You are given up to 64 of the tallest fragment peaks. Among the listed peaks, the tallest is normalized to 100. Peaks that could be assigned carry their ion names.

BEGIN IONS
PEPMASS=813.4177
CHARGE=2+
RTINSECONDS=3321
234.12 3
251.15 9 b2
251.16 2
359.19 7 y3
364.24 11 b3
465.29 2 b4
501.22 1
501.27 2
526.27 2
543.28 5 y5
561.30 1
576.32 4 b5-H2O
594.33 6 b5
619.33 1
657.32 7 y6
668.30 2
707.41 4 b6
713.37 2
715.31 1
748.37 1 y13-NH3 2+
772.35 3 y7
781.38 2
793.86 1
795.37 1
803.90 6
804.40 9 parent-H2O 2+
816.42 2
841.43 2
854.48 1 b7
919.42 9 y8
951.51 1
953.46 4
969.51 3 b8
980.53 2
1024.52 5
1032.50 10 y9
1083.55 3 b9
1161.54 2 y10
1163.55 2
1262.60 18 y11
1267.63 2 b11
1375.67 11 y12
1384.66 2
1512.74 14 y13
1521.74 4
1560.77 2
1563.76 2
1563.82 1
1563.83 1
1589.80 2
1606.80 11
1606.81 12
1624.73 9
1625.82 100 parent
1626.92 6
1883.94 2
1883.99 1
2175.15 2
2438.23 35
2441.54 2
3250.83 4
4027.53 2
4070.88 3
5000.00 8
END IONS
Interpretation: IHITELFDNPSPDK
ID confidence: very high, 99%
Precursor mass error: +6.9 ppm
Cleavages seen: 10 of 13
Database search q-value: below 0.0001
Observed mass: 1624.821 Da
Order taken from the database: P10-S11, P12-K14

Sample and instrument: Species sampled: Adineta vaga. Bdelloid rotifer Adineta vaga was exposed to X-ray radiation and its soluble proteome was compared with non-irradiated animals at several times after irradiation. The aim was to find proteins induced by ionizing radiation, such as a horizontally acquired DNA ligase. Conditions of this sample: material: whole animal soluble protein extract. The protease used was trypsin. The instrument in this experiment was timsTOF Pro.